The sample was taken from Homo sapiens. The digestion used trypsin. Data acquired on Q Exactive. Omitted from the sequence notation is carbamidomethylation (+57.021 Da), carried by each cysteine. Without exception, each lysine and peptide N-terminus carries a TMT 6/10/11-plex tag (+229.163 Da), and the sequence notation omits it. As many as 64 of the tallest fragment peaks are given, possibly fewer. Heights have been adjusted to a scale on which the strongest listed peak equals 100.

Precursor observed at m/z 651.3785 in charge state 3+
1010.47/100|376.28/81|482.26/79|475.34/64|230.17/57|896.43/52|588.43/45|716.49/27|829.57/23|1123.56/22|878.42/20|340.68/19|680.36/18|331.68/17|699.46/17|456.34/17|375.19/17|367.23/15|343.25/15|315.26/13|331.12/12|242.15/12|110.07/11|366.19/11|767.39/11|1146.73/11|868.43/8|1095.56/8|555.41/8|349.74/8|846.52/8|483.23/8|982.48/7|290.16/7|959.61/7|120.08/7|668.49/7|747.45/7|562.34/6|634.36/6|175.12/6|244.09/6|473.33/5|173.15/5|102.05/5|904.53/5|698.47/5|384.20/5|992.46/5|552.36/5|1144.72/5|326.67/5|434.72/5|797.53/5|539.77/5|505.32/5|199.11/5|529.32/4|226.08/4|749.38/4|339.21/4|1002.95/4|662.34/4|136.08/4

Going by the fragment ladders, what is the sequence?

A precursor at m/z 651.3785 with charge 3+ means a neutral mass of 1951.114 Da.

Start at 19.018 (water plus a proton) and follow the y series from the C-terminus:
y1 376.28: +357.26 = K(+229.16)
y2 475.34: +99.06 = V
y3 588.43: +113.09 = L/I
y4 716.49: +128.06 = Q
y5 829.57: +113.08 = L/I
Step from the last y ion to MH+: 1122.55 = unidentified residues

b series, reading in from the N-terminus, initial value a proton (1.007):
b1 367.23: +366.22 = H with the terminal +229.16
b2 482.26: +115.03 = D
b4 680.36: +198.10 = a gap consistent with P + T
b5 767.39: +87.03 = S
b6 896.43: +129.04 = E
b7 1010.47: +114.04 = N
b8 1123.56: +113.09 = L/I

That gives HD<198.10>SENLLQLVK; these steps do not settle the rest. Leu and Ile weigh the same, so both are written L.

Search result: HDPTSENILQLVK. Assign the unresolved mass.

198.10: PT, 198.100 by calculation
Its calculated mass is 1951.114 Da, and the precursor gives 1951.114.

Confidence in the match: 99%
Peak identities: b7+ (1010.47) | y1+ (376.28) | b2+ (482.26) | y2+ (475.34) | whole tag (230.17) | b6+ (896.43) | y3+ (588.43) | y4+ (716.49) | y5+ (829.57) | b8+ (1123.56) | b6-H2O+ (878.42) | b4++ (340.68) | b4+ (680.36) | b4-H2O++ (331.68) | y4-NH3+ (699.46) | b5-H2O++ (375.19) | b1+ (367.23) | internal SEN (331.12) | internal LQ (242.15) | imm H (110.07) | b5+ (767.39) | a6+ (868.43) | a8+ (1095.56) | a7+ (982.48) | b3++ (290.16) | internal EN (244.09) | imm E (102.05) | y4-H2O+ (698.47) | b5++ (384.20) | b7-H2O+ (992.46) | internal PT (199.11) | internal EN-H2O (226.08) | b5-H2O+ (749.38) | b4-H2O+ (662.34)